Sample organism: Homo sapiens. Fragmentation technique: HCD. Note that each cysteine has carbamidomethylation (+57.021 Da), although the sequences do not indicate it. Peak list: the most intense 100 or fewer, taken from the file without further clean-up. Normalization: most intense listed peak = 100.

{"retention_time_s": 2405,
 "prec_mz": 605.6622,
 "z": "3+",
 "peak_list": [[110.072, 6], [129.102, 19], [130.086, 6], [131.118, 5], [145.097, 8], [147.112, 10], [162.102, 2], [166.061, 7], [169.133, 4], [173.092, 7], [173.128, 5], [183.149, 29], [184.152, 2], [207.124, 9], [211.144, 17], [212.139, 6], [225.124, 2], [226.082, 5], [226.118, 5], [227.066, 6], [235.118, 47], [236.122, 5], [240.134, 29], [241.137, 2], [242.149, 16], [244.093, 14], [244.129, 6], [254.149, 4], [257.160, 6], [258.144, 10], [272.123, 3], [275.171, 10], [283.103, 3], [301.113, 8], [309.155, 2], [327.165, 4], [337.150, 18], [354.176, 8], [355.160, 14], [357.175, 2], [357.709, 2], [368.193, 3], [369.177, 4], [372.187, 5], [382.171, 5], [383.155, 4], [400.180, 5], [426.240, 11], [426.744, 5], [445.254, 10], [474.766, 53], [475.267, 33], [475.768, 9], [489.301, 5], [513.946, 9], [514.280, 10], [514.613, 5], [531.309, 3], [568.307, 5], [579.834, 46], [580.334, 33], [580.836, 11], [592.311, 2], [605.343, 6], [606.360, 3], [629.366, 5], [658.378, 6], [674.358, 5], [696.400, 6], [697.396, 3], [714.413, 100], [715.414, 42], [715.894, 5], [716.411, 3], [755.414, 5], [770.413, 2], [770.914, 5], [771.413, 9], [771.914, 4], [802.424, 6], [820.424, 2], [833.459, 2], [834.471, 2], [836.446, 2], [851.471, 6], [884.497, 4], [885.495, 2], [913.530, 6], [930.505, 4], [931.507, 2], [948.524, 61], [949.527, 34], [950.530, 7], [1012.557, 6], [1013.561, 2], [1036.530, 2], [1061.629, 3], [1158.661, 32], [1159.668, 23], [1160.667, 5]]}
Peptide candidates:
1. GSIQDGVPLPHPQTLQK	very strong, 99%
Mass error: -2.1 ppm
Intensity explained: 79%
Taxon: Homo sapiens
Residues whose order the peaks leave open: G1-I3, Q4-G6, P12-Q13, T14-L15
Peak annotations: 147.112 is y1; 275.171 is y2; 489.301 is y4; 714.413 is y6; 357.709 is y6++; 851.471 is y7; 426.240 is y7++; 948.524 is y8; 474.766 is y8++; 531.309 is y9++; 1158.661 is y10; 579.834 is y10++; 629.366 is y11++; 258.144 is b3; 770.914 is b15++; 129.102 is y1-H2O; 130.086 is y1-NH3; 257.160 is y2-H2O; 696.400 is y6-H2O; 833.459 is y7-H2O; 930.505 is y8-H2O; 770.413 is y14-H2O++; 240.134 is b3-H2O; 368.193 is b4-H2O; 369.177 is b4-NH3; 183.149 is internal PL-CO; 207.124 is internal PH-CO; 211.144 is internal PL; 226.118 is internal PQ; 235.118 is internal PH; 242.149 is internal IQ; 244.093 is internal QD; 254.149 is internal GVP; 272.123 is internal DGV; 301.113 is internal QDG; 309.155 is internal PQT-H2O; 327.165 is internal PQT; 357.175 is internal IQD; 400.180 is internal QDGV; 445.254 is internal PLPH; 568.307 is internal PQTLQ; 674.358 is internal PHPQTL; 110.072 is H immonium; 184.152 is internal PL-CO isotope; 236.122 is internal PH isotope; 241.137 is b3-H2O isotope; 426.744 is y7++ isotope; 475.267 is y8++ isotope; 475.768 is y8++ 2nd isotope; 580.334 is y10++ isotope; 580.836 is y10++ 2nd isotope; 715.414 is y6 isotope; 716.411 is y6 2nd isotope; 931.507 is y8-H2O isotope; 949.527 is y8 isotope; 950.530 is y8 2nd isotope; 1159.668 is y10 isotope; 1160.667 is y10 2nd isotope